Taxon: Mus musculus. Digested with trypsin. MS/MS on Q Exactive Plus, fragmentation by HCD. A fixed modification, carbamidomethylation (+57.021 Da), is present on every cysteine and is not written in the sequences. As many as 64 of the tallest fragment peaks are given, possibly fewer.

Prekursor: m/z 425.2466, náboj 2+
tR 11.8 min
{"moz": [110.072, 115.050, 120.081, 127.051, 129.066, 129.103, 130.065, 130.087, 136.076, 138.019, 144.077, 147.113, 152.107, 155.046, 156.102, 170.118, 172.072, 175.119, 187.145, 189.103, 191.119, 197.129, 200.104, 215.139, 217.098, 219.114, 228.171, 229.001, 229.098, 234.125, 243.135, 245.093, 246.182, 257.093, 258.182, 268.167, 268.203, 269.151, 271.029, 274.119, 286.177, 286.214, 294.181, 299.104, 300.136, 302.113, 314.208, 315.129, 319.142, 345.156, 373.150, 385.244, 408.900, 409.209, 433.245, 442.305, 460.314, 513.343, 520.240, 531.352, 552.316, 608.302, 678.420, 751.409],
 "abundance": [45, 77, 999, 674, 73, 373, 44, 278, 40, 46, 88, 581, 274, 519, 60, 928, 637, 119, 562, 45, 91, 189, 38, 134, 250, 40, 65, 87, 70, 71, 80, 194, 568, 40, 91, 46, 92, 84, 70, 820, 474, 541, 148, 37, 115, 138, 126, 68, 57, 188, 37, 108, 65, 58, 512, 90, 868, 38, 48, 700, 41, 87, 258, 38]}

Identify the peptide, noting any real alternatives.
GNFAK(+86.04)VK (prob. 0.90)

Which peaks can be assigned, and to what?
120.081 imm(F), 460.314 y3, 531.352 y4, 172.072 b2, 147.113 y1, 246.182 y2, 155.046 b2-NH3, 433.245 int(FAK(+86.04)), 129.103 y1-H2O, 130.087 y1-NH3, 678.420 y5, 302.113 b3-NH3, 385.244 int(AK(+86.04)V), 442.305 y3-H2O, 144.077 a2, 228.171 y2-H2O, 319.142 b3, 513.343 y4-H2O, 373.150 b4-NH3

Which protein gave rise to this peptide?
Serine/threonine-protein kinase MARK1 (Mark1, Q8VHJ5), residues 69 to 75 (other genes whose proteins hold it: 4).

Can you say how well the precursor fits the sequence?
From the calculated m/z, 425.2451, an error of +3.6 ppm follows.